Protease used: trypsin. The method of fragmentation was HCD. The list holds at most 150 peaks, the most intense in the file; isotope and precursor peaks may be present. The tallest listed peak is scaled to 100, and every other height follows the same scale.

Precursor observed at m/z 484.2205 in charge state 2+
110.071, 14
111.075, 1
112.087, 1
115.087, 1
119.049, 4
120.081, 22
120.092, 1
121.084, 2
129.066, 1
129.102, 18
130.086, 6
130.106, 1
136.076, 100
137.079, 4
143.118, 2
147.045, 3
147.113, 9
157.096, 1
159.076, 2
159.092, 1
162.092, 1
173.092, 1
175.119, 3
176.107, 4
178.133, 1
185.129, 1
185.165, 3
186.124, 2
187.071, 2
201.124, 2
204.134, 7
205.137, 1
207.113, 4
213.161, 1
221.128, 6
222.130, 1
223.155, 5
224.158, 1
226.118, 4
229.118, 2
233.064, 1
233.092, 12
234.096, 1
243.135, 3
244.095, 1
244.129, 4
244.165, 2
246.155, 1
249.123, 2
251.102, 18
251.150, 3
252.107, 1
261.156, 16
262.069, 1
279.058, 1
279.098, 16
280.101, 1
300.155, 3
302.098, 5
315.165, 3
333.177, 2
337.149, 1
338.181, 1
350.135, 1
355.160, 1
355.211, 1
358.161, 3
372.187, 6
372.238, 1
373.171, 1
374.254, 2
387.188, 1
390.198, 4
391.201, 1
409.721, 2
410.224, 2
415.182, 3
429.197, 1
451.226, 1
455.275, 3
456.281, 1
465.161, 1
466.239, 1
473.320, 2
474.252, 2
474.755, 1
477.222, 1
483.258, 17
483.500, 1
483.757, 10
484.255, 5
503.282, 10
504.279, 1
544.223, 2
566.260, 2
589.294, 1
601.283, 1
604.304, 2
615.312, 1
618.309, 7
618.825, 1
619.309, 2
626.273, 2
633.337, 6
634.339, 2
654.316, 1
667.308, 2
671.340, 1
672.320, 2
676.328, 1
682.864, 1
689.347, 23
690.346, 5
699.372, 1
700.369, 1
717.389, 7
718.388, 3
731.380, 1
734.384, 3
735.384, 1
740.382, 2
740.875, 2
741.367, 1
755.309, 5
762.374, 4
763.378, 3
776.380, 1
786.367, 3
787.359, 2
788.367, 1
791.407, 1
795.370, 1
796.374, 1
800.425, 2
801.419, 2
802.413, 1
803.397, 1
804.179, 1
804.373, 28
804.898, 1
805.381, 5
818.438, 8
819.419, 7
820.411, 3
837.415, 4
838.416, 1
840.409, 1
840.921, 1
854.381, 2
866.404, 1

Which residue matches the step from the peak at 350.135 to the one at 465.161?
Between the peaks lies a gap of 115.026, matching aspartate (D), for which the residue mass is 115.027.

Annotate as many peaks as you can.
ion	m/z
y1-18	129.102
y1-17	130.086
y1-18 M+1	130.106
imm Y	136.076
imm Y M+1	137.079
y1	147.113
internal DA-28	159.076
internal DA	187.071
internal DL-28	201.124
internal DL	229.118
internal LE	243.135
internal EN	244.095
y2-17	244.129
a2	251.102
a2 M+1	252.107
y2	261.156
b2	279.098
b2 M+1	280.101
internal ADL	300.155
internal DAD	302.098
b3	350.135
internal DLE	358.161
y3-18	372.187
y3-17	373.171
y3	390.198
y3 M+1	391.201
internal DADL	415.182
internal ADLE	429.197
b4	465.161
y4	503.282
y5-17	601.283
y5	618.309
y5 M+1	619.309
y6-18	671.340
y6-17	672.320
y6	689.347
y6 M+1	690.346
y7-18	786.367
y7	804.373
y7 M+1	805.381

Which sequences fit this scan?
YDADLENK
ID confidence: high, 99%

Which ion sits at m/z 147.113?
The signal at m/z 147.113 is annotated y1: the last residue (K), charge 1+.

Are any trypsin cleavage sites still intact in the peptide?
No missed cleavages.